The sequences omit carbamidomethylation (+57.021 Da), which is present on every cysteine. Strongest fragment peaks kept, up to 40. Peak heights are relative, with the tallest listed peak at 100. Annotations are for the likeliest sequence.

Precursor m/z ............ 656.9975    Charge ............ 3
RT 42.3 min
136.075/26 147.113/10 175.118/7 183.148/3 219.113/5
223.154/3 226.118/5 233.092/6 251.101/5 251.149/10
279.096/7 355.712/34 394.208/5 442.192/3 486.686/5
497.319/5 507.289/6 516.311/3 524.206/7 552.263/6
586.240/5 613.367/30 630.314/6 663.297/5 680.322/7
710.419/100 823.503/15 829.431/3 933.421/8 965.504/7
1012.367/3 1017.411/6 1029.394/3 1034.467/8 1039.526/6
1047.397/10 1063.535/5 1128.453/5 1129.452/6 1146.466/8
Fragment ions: [(147.113, "y1"), (516.311, "y6"), (613.367, "y7"), (710.419, "y8"), (355.712, "y8++"), (823.503, "y9"), (1047.397, "b10"), (524.206, "b10++"), (1146.466, "b11"), (442.192, "b4-H2O"), (486.686, "b9-H2O++"), (1029.394, "b10-H2O"), (1128.453, "b11-H2O"), (1129.452, "b11-NH3"), (226.118, "PGA internal"), (394.208, "PPGAA internal"), (507.289, "PPGAAL internal")]
ID: ESDKM[+15.9949]PDNGGVLPPGAALGK (prob. 90%)
Mods: oxidation on M5; Elemental formula: C83H137N23O30S; Theoretical neutral mass: 1967.9622 Da; Explained intensity: 63%; Bonds covered: 6 of 19; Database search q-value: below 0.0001; Neutral mass: 1967.971 Da; Order not shown by the fragments: E1-G10, G15-G19

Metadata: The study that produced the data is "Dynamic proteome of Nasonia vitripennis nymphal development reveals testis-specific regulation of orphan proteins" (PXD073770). Sample: Nasonia vitripennis. Cleavage enzyme: trypsin. Instrument for these spectra: Q Exactive HF.